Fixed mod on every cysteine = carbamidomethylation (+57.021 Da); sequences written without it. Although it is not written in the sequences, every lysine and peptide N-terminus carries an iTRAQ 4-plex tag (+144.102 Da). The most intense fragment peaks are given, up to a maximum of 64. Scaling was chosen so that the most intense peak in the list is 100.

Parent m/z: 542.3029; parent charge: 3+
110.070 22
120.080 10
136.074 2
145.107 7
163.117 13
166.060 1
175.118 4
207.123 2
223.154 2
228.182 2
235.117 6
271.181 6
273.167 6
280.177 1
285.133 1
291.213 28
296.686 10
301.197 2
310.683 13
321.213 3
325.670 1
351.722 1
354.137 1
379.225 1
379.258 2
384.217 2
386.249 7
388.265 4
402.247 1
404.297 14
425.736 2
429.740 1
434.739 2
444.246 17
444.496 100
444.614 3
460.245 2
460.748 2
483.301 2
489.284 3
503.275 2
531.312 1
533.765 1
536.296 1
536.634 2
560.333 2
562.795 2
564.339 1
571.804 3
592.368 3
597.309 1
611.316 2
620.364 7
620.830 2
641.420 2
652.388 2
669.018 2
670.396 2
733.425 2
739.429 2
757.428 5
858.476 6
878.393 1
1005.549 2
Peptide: QLPHFTSEHIK
Estimated probability: 0.99
Other candidates: -
Mods: only the fixed ones | Precursor error: -6.6 ppm | Share of listed intensity explained: 46% | Source protein: U5 small nuclear ribonucleoprotein 200 kDa helicase (SNRNP200, O75643) | Location: 1962-1972 | Protein's organism: Homo sapiens
Identified fragments:
y1 291.21
y2 404.30
y3²⁺ 271.18
y4 670.40
y5 757.43
y6 858.48
y6²⁺ 429.74
y7 1005.55
y7²⁺ 503.28
y8²⁺ 571.80
b1 273.17
b2 386.25
b3 483.30
b4 620.36
b4²⁺ 310.68
b5²⁺ 384.22
b6²⁺ 434.74
y4-H2O 652.39
y8-H2O²⁺ 562.80
b6-H2O²⁺ 425.74
a4 592.37
parent-H2O³⁺ 536.30
PH-CO internal 207.12
PH internal 235.12
HF internal 285.13
SEH internal 354.14
imm. H 110.07
imm. F 120.08
intact tag 145.11
parent-H2O³⁺+i 536.63

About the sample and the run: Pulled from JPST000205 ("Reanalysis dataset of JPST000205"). The sample is from Homo sapiens. Sample details: strain: HCT116; material: cells; health: colorectal cancer; itraq mix: metastatic clone (116, 117) vs non-metastatic parent clone (114, 115). Enzymatic digestion was performed using trypsin. Instrument = LTQ Orbitrap Velos.